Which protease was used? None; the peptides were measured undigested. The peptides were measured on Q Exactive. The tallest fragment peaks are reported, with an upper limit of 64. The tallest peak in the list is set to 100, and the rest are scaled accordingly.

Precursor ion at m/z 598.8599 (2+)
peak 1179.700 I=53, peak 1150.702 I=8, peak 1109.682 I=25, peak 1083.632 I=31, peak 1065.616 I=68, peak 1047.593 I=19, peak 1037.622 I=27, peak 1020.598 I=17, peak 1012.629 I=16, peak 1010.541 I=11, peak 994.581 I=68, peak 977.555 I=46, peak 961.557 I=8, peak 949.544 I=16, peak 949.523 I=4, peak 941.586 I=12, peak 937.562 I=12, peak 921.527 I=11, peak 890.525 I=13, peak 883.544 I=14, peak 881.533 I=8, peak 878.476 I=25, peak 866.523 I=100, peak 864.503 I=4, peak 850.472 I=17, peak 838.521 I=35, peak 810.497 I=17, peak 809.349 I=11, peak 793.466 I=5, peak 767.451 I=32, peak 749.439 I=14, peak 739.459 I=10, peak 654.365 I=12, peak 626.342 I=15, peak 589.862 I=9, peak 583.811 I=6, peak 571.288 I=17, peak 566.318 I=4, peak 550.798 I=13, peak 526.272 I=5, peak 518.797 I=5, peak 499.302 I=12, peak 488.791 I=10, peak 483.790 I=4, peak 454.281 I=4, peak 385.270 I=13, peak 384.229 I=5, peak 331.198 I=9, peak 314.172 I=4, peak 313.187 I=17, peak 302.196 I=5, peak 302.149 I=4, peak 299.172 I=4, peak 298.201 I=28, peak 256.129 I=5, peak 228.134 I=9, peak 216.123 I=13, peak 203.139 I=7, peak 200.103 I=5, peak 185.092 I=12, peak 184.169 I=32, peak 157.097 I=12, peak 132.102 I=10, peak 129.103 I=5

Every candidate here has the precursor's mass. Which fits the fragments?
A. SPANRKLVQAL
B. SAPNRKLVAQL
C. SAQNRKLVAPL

Answer: A (SPANRKLVQAL). Count the b and y ions that match: 15 for A, 12 for B and 3 for C.

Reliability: 0.99
Peak annotations: {"866.52": "b8+", "994.58": "b9+", "1065.62": "b10+", "977.56": "b9-NH3+", "838.52": "a8+", "767.45": "b7+", "1037.62": "a10+", "1109.68": "y10+", "313.19": "y3-H2O+", "1012.63": "y9+", "749.44": "b7-H2O+", "654.37": "b6+", "157.10": "a2+", "941.59": "y8+", "185.09": "b2+", "488.79": "b9-H2O++", "739.46": "a7+", "132.10": "y1+", "331.20": "y3+", "228.13": "a3+", "203.14": "y2+", "384.23": "b7++", "200.10": "int(QA)", "526.27": "b5+", "256.13": "b3+", "314.17": "y3-NH3+", "299.17": "int(VQA)"}